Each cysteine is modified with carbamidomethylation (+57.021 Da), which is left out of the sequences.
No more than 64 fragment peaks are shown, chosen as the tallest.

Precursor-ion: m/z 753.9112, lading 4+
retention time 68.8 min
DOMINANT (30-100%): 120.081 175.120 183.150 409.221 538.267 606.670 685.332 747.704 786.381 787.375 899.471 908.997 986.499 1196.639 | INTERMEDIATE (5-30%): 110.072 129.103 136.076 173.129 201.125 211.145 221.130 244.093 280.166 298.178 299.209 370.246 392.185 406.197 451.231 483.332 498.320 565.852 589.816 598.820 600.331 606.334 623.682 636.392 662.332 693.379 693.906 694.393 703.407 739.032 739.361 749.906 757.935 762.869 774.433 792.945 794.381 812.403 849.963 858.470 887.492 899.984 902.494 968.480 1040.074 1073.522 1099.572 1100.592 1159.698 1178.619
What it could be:
#1 KGIALGKVDIYLDQSNTPLSLTFEAYR (confidence 99%)
PTMs: none; Formula: C137H218N34O42; Calculated monoisotopic mass: 3011.5968 Da; Share of listed intensity explained: 74%; Measured neutral mass: 3011.616 Da
Assigned peaks:
ion	m/z
imm. F	120.081
imm. Y	136.076
LS-CO internal	173.129
y1	175.120
PL-CO internal	183.150
LS internal	201.125
PL internal	211.145
DQ internal	244.093
PLS-H2O internal	280.166
PLS internal	298.178
b3	299.209
b4	370.246
DIY internal	392.185
y3	409.221
b5	483.332
b10^2	498.320
y4	538.267
y10-H2O^2	589.816
y10^2	598.820
b17^3	606.334
b17^3 M+1	606.670
b12^2	636.392
y5	685.332
b13^2	693.906
b14^2	757.935
y6	786.381
b15-NH3^2	792.945
b16-NH3^2	849.963
b16^2	858.470
y7	899.471
b17-H2O^2	899.984
b17^2	908.997
y8-H2O	968.480
y8	986.499
y9	1099.572
y10-H2O	1178.619
y10	1196.639

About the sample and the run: The sample under study is from Homo sapiens. Peptides were generated by digestion with trypsin. Frag. method: HCD.